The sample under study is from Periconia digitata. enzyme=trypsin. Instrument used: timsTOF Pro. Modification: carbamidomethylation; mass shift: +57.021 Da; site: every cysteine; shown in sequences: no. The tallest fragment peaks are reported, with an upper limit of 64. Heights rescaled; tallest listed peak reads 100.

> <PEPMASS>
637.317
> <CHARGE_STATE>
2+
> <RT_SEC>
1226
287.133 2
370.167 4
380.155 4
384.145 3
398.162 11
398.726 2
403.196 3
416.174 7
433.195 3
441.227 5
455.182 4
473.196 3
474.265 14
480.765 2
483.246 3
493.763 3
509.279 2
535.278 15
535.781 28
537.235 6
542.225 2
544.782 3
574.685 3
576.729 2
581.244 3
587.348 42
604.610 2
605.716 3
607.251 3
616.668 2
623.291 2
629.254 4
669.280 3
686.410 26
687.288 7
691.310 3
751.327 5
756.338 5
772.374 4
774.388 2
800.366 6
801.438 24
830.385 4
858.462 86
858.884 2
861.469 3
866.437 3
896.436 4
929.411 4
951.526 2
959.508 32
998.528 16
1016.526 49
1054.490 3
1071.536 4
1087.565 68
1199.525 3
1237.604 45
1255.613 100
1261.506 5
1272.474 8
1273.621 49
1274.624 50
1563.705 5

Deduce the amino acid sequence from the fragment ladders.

Precursor (2+) at m/z 637.317: neutral mass 1272.619 Da.

With water plus a proton (19.018) as the starting point, the y ladder from the C-terminus reads:
y ion 474.265: +455.247 = residues left unassigned
y ion 587.348: +113.083 = L/I
y ion 686.410: +99.062 = V
y ion 801.438: +115.028 = D
y ion 858.462: +57.024 = G
y ion 959.508: +101.046 = T
y ion 1016.526: +57.018 = G
y ion 1087.565: +71.039 = A
Taking the last y ion from MH+ leaves 186.06 = tentatively W, or A + D, or E + G, order unknown

b ions, from the N-terminus, starting at a proton (1.007):
b ion 416.174: +415.167 = residues left unassigned
b ion 473.196: +57.022 = G
b ion 687.288: +214.092 = tentatively D + V, order unknown
b ion 800.366: +113.078 = L/I
b ion 929.411: +129.045 = E
Beyond the last b ion, up to the whole peptide (MH+, less water): 326.21 = residues left unassigned

Together the steps give [186.06]AGTGDVLE[326.21], with each open stretch written as its mass. L = Leu or Ile.

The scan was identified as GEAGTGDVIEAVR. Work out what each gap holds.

- GE: calculated 186.064, observed 186.06
- AVR: calculated 326.207, observed 326.21
Total: 1272.631 Da calculated, 1272.619 Da from the precursor.

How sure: 0.99
What each peak is:
- int. AGTG, 287.133
- b5-H2O+, 398.162
- b5+, 416.174
- b6-H2O+, 455.182
- b6+, 473.196
- y4+, 474.265
- y11-H2O++, 535.278
- y11-NH3++, 535.781
- y5+, 587.348
- b8-H2O+, 669.280
- y6+, 686.410
- b8+, 687.288
- a9+, 772.374
- b9+, 800.366
- y7+, 801.438
- y8+, 858.462
- b10+, 929.411
- y9+, 959.508
- y10-H2O+, 998.528
- y10+, 1016.526
- y11+, 1087.565
- precursor+, 1273.621
- precursor+ M+1, 1274.624